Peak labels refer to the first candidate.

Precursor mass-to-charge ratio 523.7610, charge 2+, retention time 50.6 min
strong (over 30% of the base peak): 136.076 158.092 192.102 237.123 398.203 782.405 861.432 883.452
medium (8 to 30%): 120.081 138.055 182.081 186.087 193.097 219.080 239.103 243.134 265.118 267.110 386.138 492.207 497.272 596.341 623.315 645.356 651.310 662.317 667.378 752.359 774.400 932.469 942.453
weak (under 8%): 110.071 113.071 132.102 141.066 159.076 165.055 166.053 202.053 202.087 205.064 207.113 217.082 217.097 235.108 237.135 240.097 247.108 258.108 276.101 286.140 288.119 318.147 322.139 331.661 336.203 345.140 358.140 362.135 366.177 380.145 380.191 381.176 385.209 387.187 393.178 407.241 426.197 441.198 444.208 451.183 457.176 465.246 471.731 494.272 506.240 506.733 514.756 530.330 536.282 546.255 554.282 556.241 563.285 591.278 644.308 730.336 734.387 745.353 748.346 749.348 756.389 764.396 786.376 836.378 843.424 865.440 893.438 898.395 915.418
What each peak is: 132.102 y_1 +I; 398.203 y_3 +HE; 497.272 y_4 +V; 596.341 y_5 +V; 667.378 y_6 +A; 782.405 y_7 +D; 883.452 y_8 +T; 265.118 b_2 +YT; 380.145 b_3 +D; 451.183 b_4 +A; 786.376 b_7 +VVH; 915.418 b_8 +E; 243.134 y_2-H2O; 380.191 y_3-H2O; 764.396 y_7-H2O; 865.440 y_8-H2O; 247.108 b_2-H2O; 362.135 b_3-H2O; 237.123 a_2; 514.756 p-H2O^2+; 217.082 internal-TD; 237.135 internal-VH; 267.110 internal-HE; 286.140 internal-DAV; 288.119 internal-TDA; 336.203 internal-VVH; 366.177 internal-VHE; 385.209 internal-DAVV; 387.187 internal-TDAV; 407.241 internal-AVVH; 465.246 internal-VVHE; 110.071 immonium H; 136.076 immonium Y
Peptide candidates:
1) YTDAVVHEI (confident)
PTMs: none | Calculated monoisotopic mass: 1045.5080 Da | Error: -0.6 ppm | Matched intensity: 45% | Bond coverage: 8 of 8 | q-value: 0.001 | Precursor neutral mass: 1045.507 Da | Order taken from the database: none
Apparently also in the isolation window: FSEQVAM[+15.9949]GY, charge 2, m/z 524.23; its peaks: 182.081 y_1; 235.108 b_2; 239.103 y_2; 386.138 y_3; 457.176 y_4; 492.207 b_4; 556.241 y_5; 591.278 b_5; 662.317 b_6

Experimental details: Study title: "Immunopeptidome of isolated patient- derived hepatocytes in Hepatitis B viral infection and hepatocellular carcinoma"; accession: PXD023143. The sample analysed here came from Homo sapiens. Prep note: protease digestion skipped. MS instrument: Orbitrap Fusion Lumos | fragmentation: HCD.